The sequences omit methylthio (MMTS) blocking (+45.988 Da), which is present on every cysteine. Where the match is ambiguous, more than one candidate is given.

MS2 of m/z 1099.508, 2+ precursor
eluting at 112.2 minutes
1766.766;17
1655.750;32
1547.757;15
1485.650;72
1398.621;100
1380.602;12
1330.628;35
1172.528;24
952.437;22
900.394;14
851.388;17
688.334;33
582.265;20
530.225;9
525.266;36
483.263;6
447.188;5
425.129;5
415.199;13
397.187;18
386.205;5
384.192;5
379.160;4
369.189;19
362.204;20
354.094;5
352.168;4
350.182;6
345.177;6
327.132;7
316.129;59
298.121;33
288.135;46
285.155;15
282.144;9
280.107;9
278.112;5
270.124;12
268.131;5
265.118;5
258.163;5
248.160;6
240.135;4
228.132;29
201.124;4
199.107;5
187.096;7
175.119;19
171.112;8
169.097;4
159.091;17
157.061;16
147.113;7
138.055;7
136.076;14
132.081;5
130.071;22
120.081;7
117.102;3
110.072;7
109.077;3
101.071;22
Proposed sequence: EWVQGLSPEGYTYYYNTK 0.99
Molecular formula: C103H140N22O32; Calculated monoisotopic mass: 2197.0004 Da; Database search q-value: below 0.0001; Protein: WW domain-binding protein 4 (WBP4, Q5F457); Precursor neutral mass: 2197.001 Da
Labelled peaks:
1766.766;17 (unknown)
1655.750;32 (y14+)
1547.757;15 (unknown)
1485.650;72 (y12+)
1398.621;100 (y11+)
1380.602;12 (y11-H2O+)
1330.628;35 (unknown)
1172.528;24 (y9+)
952.437;22 (y7+)
900.394;14 (unknown)
851.388;17 (y6+)
688.334;33 (y5+)
582.265;20 (b5-H2O+)
530.225;9 (unknown)
525.266;36 (y4+)
483.263;6 (unknown)
447.188;5 (int(PEGY))
425.129;5 (unknown)
415.199;13 (b3+)
397.187;18 (b3-H2O+)
386.205;5 (int(QGLS))
384.192;5 (unknown)
379.160;4 (int(YNT))
369.189;19 (unknown)
362.204;20 (y3+)
354.094;5 (unknown)
352.168;4 (unknown)
350.182;6 (unknown)
345.177;6 (y3-NH3+)
327.132;7 (int(YY))
316.129;59 (b2+)
298.121;33 (b2-H2O+)
288.135;46 (a2+)
285.155;15 (int(VQG))
282.144;9 (unknown)
280.107;9 (unknown)
278.112;5 (int(YN))
270.124;12 (unknown)
268.131;5 (unknown)
265.118;5 (int(YT))
258.163;5 (unknown)
248.160;6 (y2+)
240.135;4 (unknown)
228.132;29 (int(VQ))
201.124;4 (int(LS))
199.107;5 (unknown)
187.096;7 (unknown)
175.119;19 (unknown)
171.112;8 (int(GL))
169.097;4 (unknown)
159.091;17 (immonium W)
157.061;16 (unknown)
147.113;7 (y1+)
138.055;7 (unknown)
136.076;14 (immonium Y)
132.081;5 (unknown)
130.071;22 (unknown)
120.081;7 (unknown)
117.102;3 (unknown)
110.072;7 (unknown)
109.077;3 (unknown)
101.071;22 (immonium Q)

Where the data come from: Organism of origin: Gallus gallus. Recorded for this sample: strain: specific-pathogen-free White Leghorn; material: spleen; time: 4 days post-infection. Enzyme: trypsin. Run on Q Exactive.